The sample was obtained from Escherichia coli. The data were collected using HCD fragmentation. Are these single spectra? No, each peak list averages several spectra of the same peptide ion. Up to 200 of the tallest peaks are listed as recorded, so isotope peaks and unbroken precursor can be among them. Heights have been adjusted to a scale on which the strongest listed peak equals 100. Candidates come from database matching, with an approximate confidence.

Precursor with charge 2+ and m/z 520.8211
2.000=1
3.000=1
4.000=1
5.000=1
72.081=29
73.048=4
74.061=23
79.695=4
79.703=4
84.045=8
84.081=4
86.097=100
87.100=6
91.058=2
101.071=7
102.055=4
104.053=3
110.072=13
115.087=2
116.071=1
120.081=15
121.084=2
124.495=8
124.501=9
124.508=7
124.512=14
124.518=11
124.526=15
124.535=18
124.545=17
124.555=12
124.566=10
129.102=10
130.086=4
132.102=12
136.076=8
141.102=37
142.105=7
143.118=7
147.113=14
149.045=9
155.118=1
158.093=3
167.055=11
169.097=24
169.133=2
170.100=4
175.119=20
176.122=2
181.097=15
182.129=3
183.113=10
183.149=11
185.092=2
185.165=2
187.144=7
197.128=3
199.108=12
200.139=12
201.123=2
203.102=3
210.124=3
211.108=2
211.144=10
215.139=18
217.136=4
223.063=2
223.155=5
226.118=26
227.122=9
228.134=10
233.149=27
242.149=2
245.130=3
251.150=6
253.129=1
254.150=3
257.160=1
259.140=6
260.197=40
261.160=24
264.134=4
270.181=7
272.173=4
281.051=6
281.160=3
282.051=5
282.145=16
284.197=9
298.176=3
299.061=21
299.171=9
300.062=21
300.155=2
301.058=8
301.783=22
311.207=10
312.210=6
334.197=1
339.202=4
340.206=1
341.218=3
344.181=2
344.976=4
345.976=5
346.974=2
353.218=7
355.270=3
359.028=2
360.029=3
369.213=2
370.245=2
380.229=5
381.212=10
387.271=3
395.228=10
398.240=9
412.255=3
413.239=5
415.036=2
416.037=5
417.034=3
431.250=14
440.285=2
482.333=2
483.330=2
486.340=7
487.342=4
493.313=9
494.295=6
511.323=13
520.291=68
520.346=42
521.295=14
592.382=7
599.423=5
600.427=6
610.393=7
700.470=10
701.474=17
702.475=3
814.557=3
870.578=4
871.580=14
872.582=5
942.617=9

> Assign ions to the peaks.
mz,ion
72.081,imm. V
74.061,imm. T
84.045,imm. Q-NH3
86.097,imm. L/I
87.100,imm. L/I isotope
101.071,a1
132.102,y1
200.139,a2
210.124,b2-H2O
211.108,b2-NH3
215.139,y2-H2O
228.134,b2
233.149,y2
270.181,internal VAV
281.160,b3-H2O
282.145,b3-NH3
284.197,internal AVL
298.176,internal VPT
299.171,b3
300.155,internal PTT
334.197,y3
370.245,a4
380.229,b4-H2O
381.212,b4-NH3
398.240,b4
413.239,y4-H2O
431.250,y4
483.330,a5
493.313,b5-H2O
494.295,b5-NH3
511.323,b5
592.382,b6-H2O
610.393,b6

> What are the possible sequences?
QVAVLVPTTL [99%]